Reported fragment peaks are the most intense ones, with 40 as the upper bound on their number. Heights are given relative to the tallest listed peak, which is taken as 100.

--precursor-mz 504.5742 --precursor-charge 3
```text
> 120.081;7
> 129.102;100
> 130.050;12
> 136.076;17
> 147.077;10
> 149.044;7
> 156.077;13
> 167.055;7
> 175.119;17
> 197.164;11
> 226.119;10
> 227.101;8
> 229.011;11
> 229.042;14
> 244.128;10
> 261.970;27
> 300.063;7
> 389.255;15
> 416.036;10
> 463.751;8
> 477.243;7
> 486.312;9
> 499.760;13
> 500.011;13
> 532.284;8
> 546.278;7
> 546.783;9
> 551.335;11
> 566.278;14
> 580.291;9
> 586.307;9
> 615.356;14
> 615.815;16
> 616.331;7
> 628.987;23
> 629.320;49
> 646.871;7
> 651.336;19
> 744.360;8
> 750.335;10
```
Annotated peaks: 486.312 [b4+], 615.356 [b5+], 750.335 [y7+]
What it could be: {"KLMIEM(ox)DGTENKS": "probable"}
Modifications: oxidation on M6; Formula: C61H106N16O24S2; Mass error: +0.0 ppm; Explained intensity: 6%; Cleavages seen: 3 of 12; From protein: Alpha-enolase (ENO1, P06733); Residues: 92-104; Taxon: Homo sapiens; Observed mass: 1510.701 Da

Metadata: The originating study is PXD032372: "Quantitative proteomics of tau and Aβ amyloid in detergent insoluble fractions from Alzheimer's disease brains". Sample from Homo sapiens. The sample: material: frontal cortex; clinical group: Alzheimer's disease. The proteins were cleaved with Lys-N. Spectra were recorded on Orbitrap Eclipse using HCD fragmentation.